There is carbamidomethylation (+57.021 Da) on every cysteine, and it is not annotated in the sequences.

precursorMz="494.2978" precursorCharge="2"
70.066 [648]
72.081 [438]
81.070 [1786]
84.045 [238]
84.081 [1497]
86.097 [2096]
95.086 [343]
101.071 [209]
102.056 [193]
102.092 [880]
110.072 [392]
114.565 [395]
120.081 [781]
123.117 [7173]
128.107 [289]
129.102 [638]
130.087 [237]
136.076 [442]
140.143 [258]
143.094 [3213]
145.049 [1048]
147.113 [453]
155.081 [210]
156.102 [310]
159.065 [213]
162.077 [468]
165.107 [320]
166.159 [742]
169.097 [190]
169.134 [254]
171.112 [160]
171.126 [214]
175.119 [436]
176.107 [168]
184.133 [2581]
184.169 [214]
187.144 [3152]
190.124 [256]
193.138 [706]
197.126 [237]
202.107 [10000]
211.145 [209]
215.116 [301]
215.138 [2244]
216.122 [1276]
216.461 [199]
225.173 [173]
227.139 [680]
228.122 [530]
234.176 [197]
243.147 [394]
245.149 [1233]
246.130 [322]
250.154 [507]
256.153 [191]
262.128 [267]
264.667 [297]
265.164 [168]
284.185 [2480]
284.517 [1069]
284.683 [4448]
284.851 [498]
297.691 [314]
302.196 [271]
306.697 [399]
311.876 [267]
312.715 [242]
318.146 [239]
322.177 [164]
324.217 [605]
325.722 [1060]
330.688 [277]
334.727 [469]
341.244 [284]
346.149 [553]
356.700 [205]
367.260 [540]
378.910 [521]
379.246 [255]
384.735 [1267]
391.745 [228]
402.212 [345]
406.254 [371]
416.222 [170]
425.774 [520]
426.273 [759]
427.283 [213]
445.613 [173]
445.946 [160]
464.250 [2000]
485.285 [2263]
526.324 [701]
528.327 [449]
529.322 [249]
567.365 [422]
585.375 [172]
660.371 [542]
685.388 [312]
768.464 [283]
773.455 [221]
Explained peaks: {"a2": 187.144, "b2": 215.138, "immonium L/I": 86.097, "y4": 464.250, "immonium K-NH3": 84.081, "immonium P": 70.066, "y1-H2O": 129.102, "y6": 660.371, "y1": 147.113, "immonium Y": 136.076, "immonium V": 72.081, "y6 2+": 330.688, "y1-NH3": 130.087, "b2-H2O": 197.126, "y7": 773.455, "y6-NH3 2+": 322.177}
Top hit: TLLPVPGYK
Certainty: 95%
Other contenders: none
Modified residues: none
Chemical formula: C48H78N10O12
Calculated mass: 986.5801 Da
Error: +1.0 ppm
Bond coverage: 4 of 8
Source protein: Valine--tRNA ligase (Vars1, Q9Z1Q9)
Neutral mass: 986.581 Da
Order taken from the database: T1-L2, P4-V5, P6-Y8

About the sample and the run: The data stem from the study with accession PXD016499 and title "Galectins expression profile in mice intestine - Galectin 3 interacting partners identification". The specimen is from Mus musculus. Digestion enzyme: trypsin. Fragmentation type: HCD.